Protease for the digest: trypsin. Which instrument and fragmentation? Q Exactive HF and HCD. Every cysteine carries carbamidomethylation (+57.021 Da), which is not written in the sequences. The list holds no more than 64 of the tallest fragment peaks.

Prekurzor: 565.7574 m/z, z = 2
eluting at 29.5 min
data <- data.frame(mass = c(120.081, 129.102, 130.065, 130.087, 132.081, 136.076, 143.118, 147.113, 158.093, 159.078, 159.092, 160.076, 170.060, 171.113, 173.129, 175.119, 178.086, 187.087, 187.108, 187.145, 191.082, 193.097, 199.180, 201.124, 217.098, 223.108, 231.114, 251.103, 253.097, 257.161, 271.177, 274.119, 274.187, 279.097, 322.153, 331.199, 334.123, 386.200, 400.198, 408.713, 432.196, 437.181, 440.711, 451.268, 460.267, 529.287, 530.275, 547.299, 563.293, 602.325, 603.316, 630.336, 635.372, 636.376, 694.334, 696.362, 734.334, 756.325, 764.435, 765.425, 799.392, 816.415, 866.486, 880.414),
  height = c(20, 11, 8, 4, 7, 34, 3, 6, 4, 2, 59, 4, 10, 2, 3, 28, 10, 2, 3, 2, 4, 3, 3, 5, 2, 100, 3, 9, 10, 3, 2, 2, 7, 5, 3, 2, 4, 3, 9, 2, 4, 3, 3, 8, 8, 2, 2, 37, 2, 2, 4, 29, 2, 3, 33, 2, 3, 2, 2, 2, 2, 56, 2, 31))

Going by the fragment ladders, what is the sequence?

The 2+ precursor at m/z 565.7574 corresponds to a neutral mass of 1129.500 Da.

y ions: C-terminus first, starting mass water plus a proton (19.018):
y1 175.119: +156.101 = R
y2 274.187: +99.068 = V
y3 460.267: +186.080 = W
y4 547.299: +87.032 = S
y5 694.334: +147.035 = M(+15.99)
y6 880.414: +186.080 = W
MH+ exceeds the last y ion by 250.09, corresponding to a mass that would fit S + Y

The b series is read from the N-terminus and starts from a proton (1.007):
b2 251.103: +250.096 = a mass that would fit S + Y
b3 437.181: +186.078 = W

Reading, N- to C-terminus: {250.096}WM[Oxidation]SWVR (unresolved stretches are given as masses).

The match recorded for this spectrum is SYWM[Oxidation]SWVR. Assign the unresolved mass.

250.096: SY, 250.095 by calculation
Peptide mass: 1129.502 Da (calculated).

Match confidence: secure
Labelled peaks: immonium Y at 136.076 | y1-NH3+ at 158.093 | immonium W at 159.092 | y1+ at 175.119 | a2+ at 223.108 | b2+ at 251.103 | y2-NH3+ at 257.161 | int SW at 274.119 | y2+ at 274.187 | int WM[Oxidation] at 334.123 | y6-CH4SO++ at 408.713 | y6-NH3++ at 432.196 | b3+ at 437.181 | y6++ at 440.711 | y3+ at 460.267 | y4-H2O+ at 529.287 | y4-NH3+ at 530.275 | y4+ at 547.299 | y5-CH4SO+ at 630.336 | y5+ at 694.334 | y6-CH4SO+ at 816.415 | y6+ at 880.414